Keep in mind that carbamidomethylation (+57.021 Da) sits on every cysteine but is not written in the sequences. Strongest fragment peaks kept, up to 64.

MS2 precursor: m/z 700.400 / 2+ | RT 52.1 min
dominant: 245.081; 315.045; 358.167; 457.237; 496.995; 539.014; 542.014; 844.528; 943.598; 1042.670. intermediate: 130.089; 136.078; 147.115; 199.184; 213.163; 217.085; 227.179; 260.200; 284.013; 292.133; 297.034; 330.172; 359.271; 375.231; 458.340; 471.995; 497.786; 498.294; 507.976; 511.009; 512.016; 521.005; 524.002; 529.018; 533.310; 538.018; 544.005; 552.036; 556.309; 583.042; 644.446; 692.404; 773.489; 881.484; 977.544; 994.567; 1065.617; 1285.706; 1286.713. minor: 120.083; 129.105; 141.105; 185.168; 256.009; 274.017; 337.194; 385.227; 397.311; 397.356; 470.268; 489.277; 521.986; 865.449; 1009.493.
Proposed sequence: DEIVVAESVVVIK
Chance of being right: 60%
Next best: DELVVAESVVVIK - 30%
Mass alone cannot separate the I and L versions.
Assigned peaks for the leading candidate: y1-H2O = 129.105, y1-NH3 = 130.089, y1 = 147.115, internal-IV-CO = 185.168, internal-IV = 213.163, a2 = 217.085, b2 = 245.081, y2 = 260.200, a3 = 330.172, b3 = 358.167, y3 = 359.271, b4 = 457.237, y4 = 458.340, b5 = 556.309, y6 = 644.446, y7 = 773.489, y8 = 844.528, y9 = 943.598, y10 = 1042.670

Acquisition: The biological source of the sample is Homo sapiens. Proteolysis: trypsin. MS/MS fragmentation: HCD.